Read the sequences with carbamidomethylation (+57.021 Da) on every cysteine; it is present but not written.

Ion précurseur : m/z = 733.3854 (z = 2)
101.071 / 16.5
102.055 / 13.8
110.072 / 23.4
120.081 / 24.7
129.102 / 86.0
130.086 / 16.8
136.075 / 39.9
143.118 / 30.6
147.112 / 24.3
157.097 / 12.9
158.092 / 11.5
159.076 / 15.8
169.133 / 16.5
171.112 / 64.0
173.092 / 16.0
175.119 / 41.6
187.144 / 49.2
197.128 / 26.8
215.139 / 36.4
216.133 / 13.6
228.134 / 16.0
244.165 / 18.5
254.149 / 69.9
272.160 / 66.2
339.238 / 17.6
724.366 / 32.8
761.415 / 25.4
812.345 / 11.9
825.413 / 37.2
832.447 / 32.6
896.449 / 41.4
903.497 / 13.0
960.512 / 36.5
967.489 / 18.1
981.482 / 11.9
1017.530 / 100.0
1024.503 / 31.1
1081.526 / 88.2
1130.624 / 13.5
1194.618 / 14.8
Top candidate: VATLGGAATSIM[+15.9949]TTR
Confidence: 99%
Other possibilities: nothing close
Mods: oxidation on M12
Formula: C60H108N18O22S
Calculated mass: 1464.7606 Da
Precursor error: -3.0 ppm
Intensity explained: 71%
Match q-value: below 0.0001
Precursor neutral mass: 1464.756 Da
Order not fixed by the main ion series: V1-A2, S10-T14
Annotated peaks: y1 = 175.12 | y6 = 724.37 | y7 = 825.41 | y8 = 896.45 | y9 = 967.49 | y10 = 1024.50 | y11 = 1081.53 | y12 = 1194.62 | b2 = 171.11 | b3 = 272.16 | y1-NH3 = 158.09 | y7-CH4SO = 761.42 | y8-CH4SO = 832.45 | y10-CH4SO = 960.51 | y11-CH4SO = 1017.53 | b3-H2O = 254.15 | a2 = 143.12 | a3 = 244.17 | int AT = 173.09 | int TL-CO = 187.14 | int TL-H2O = 197.13 | int TL = 215.14 | int LGG = 228.13

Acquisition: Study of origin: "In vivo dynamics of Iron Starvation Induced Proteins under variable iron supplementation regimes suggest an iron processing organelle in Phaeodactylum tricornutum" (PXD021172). Taxon: Phaeodactylum tricornutum. Experimental condition: material: cells. Protein digestion was performed with trypsin. Spectra were acquired on Q Exactive Plus.